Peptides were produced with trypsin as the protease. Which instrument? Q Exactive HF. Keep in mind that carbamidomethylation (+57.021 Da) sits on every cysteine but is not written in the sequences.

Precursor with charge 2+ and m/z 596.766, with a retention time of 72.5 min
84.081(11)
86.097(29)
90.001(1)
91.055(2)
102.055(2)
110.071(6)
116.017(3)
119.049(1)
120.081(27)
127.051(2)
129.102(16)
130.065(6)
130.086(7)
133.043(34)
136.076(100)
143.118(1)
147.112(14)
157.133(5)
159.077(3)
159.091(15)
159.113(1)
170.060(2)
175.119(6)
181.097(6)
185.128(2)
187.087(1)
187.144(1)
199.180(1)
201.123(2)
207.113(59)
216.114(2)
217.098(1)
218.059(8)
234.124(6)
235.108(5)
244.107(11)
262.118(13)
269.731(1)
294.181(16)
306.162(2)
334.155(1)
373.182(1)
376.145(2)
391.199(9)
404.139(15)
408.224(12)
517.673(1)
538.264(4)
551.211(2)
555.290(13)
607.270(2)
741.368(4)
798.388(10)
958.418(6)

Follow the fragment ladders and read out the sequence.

The precursor at m/z 596.766, charge 2+, has a neutral mass of 1191.517 Da.

The y series is read from the C-terminus and starts from water plus a proton (19.018):
y1 147.112: +128.094 = K
y2 294.181: +147.069 = F
y3 408.224: +114.043 = N
y4 555.290: +147.066 = F
y5 741.368: +186.078 = W
y6 798.388: +57.020 = G
y7 958.418: +160.030 = C(+57.02)
Last y ion to whole peptide (MH+): 234.11 = a gap that may be A + Y, or F + S, or H + P (this step gives no order)

The steps fix <234.11>CGWFNFK, where a mass stands for residues that they leave open.

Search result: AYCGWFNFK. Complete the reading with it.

Gap 234.11 -> AY (234.100)
The whole peptide comes to 1191.517 Da, against 1191.517 measured.

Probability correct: 0.99
Peak assignments:
147.112: y1 +K
294.181: y2 +F
408.224: y3 +N
555.290: y4 +F
741.368: y5 +W
798.388: y6 +G
958.418: y7 +C
235.108: b2 +AY
129.102: y1-H2O
130.086: y1-NH3
391.199: y3-NH3
538.264: y4-NH3
217.098: b2-H2O
207.113: a2
216.114: internal GW-CO
218.059: internal CG
234.124: internal FN-CO
244.107: internal GW
262.118: internal FN
334.155: internal WF
404.139: internal CGW
84.081: K-NH3 immonium
120.081: F immonium
133.043: C(cam) immonium
136.076: Y immonium
159.091: W immonium